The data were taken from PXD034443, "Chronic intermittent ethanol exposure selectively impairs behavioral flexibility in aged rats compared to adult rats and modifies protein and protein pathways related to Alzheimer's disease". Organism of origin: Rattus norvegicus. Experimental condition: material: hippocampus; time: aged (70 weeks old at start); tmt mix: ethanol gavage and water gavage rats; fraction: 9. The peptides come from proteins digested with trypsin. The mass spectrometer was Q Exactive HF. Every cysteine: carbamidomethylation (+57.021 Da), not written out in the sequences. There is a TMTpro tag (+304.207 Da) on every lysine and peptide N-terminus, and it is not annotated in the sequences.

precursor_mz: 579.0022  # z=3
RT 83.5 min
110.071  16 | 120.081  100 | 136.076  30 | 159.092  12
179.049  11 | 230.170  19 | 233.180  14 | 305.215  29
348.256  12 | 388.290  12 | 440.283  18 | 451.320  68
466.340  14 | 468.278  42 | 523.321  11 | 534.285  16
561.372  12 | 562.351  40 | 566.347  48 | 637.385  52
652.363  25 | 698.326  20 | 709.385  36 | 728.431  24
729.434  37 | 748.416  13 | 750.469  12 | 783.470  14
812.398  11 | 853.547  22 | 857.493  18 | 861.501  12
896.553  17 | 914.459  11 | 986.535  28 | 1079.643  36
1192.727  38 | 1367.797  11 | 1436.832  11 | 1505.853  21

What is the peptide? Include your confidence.
YIFQELADK 99%

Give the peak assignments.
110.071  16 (unassigned) | 120.081  100 (imm(F)) | 136.076  30 (imm(Y)) | 159.092  12 (unassigned)
179.049  11 (unassigned) | 230.170  19 (unassigned) | 233.180  14 (unassigned) | 305.215  29 (tag ion)
348.256  12 (unassigned) | 388.290  12 (unassigned) | 440.283  18 (a1) | 451.320  68 (y1)
466.340  14 (unassigned) | 468.278  42 (b1) | 523.321  11 (unassigned) | 534.285  16 (unassigned)
561.372  12 (unassigned) | 562.351  40 (unassigned) | 566.347  48 (y2) | 637.385  52 (y3)
652.363  25 (unassigned) | 698.326  20 (unassigned) | 709.385  36 (unassigned) | 728.431  24 (b3)
729.434  37 (unassigned) | 748.416  13 (unassigned) | 750.469  12 (y4) | 783.470  14 (unassigned)
812.398  11 (unassigned) | 853.547  22 (unassigned) | 857.493  18 (unassigned) | 861.501  12 (y5-H2O)
896.553  17 (unassigned) | 914.459  11 (unassigned) | 986.535  28 (unassigned) | 1079.643  36 (unassigned)
1192.727  38 (unassigned) | 1367.797  11 (unassigned) | 1436.832  11 (unassigned) | 1505.853  21 (unassigned)

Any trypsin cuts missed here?
None were missed.

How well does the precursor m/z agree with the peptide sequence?
Theoretical m/z 579.0022; mass error -0.1 ppm.